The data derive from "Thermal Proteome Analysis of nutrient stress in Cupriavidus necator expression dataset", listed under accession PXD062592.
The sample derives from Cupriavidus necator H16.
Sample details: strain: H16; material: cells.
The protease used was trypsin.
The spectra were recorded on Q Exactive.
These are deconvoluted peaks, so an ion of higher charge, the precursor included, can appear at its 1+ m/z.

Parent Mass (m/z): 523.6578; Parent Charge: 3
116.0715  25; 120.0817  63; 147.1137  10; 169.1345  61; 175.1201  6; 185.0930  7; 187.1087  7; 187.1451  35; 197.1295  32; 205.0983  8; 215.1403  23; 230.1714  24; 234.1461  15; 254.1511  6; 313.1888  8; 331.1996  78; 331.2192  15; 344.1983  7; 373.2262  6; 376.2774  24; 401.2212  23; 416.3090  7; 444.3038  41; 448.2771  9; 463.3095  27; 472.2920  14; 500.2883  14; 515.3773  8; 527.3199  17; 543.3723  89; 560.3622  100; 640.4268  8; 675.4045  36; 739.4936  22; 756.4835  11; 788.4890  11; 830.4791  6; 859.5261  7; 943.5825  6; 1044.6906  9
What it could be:
#1 TIVPVFGVPVPSK[+229.1629] (prob. 80%)
What each peak is: y1 376.2774; y2 463.3095; y3 560.3622; y5 756.4835; b2 215.1403; y7-NH3^2+ 448.2771; b2-H2O 197.1295; a2 187.1451; internal GVP 254.1511; internal PVF 344.1983; internal PVFG 401.2212; internal PVFGV 500.2883; Imm-F 120.0817; tag ion 230.1714